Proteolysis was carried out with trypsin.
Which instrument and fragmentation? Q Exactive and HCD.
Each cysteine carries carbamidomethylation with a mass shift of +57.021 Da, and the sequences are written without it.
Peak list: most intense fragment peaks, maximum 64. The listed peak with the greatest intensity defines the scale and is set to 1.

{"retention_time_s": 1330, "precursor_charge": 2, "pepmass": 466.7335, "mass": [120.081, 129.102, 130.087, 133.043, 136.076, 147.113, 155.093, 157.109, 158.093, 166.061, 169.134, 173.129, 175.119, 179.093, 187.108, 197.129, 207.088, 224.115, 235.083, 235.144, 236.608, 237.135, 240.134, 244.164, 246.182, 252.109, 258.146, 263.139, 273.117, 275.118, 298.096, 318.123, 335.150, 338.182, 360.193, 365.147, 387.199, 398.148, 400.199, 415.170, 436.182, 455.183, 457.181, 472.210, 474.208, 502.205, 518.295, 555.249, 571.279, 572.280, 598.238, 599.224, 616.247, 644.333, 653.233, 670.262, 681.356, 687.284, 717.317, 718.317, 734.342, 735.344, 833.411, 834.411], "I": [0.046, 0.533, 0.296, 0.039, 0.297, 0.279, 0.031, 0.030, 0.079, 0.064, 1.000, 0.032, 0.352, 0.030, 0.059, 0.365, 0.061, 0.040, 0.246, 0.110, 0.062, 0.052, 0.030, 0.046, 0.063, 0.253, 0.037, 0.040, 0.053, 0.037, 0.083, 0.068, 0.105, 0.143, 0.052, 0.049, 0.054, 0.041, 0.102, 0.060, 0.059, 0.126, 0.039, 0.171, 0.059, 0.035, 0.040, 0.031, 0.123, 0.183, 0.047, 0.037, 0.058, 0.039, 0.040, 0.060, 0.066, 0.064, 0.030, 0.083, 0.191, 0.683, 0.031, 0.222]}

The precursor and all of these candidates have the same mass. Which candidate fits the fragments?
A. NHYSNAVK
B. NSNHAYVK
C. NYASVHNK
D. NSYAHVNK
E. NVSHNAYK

Candidate A, NHYSNAVK. Matches among the b and y ions: 9 for A, 3 for B, 2 for C, 3 for D and 1 for E.

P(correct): 99%
Peaks accounted for:
ion	m/z
y1-H2O	129.102
y1-NH3	130.087
immonium Y	136.076
y1	147.113
a2	224.115
b2-NH3	235.083
y2	246.182
b2	252.109
int SNA	273.117
int YSN	365.147
b3-NH3	398.148
b3	415.170
int YSNA	436.182
a4	474.208
b4	502.205
y5	518.295
b5-H2O	598.238
b5-NH3	599.224
b5	616.247
b6-NH3	670.262
y6	681.356
b6	687.284